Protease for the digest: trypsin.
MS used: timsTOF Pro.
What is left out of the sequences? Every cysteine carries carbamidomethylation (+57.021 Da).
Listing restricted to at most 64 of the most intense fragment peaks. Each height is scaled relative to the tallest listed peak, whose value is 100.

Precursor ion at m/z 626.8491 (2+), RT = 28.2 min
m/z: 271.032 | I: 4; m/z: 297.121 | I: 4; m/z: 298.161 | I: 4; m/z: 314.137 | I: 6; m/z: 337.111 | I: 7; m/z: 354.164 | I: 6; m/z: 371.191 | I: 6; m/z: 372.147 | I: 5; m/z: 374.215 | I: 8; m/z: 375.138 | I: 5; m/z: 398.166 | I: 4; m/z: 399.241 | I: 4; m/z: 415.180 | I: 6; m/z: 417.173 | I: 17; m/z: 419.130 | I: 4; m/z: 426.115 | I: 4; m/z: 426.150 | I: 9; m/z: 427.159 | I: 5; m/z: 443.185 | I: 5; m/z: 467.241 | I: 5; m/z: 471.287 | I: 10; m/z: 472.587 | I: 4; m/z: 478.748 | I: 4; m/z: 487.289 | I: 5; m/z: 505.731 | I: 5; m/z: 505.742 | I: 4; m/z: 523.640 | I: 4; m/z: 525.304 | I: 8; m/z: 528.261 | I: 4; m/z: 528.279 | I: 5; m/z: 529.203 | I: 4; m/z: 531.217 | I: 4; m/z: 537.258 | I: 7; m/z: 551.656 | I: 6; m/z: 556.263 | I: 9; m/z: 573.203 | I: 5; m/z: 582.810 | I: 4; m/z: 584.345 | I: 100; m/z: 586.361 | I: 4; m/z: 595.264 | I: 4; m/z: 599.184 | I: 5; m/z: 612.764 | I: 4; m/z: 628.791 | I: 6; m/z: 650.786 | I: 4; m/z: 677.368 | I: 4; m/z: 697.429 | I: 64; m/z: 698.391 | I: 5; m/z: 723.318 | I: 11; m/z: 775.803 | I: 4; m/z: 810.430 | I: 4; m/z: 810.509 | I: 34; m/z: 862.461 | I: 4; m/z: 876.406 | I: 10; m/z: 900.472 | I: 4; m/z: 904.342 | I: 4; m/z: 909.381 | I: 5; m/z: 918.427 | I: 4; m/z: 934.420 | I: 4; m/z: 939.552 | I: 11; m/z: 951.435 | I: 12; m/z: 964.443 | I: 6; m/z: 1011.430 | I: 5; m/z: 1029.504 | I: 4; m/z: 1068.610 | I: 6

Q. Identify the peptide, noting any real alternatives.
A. ANQEILPIAQR
Confidence in the match: firm, 99%

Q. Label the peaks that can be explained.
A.
m/z 374.215: y3
m/z 487.289: y4
m/z 584.345: y5
m/z 697.429: y6
m/z 810.509: y7
m/z 939.552: y8
m/z 314.137: b3
m/z 443.185: b4
m/z 556.263: b5
m/z 525.304: y9-H2O²⁺
m/z 582.810: y10-NH3²⁺
m/z 297.121: b3-NH3
m/z 426.150: b4-NH3
m/z 862.461: b8-NH3
m/z 371.191: int(QEI)
m/z 372.147: int(NQE)

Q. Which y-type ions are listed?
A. y3, y4, y5, y6, y7 and y8.

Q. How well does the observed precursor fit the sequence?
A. Calculation gives m/z 626.8540, hence an error of -7.9 ppm.

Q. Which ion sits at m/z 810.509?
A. m/z 810.509: y7, the last 7 residues (ILPIAQR), charge 1+.

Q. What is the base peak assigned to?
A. The peak at m/z 584.345 belongs to y5, i.e. the last 5 residues (PIAQR), charge 1+.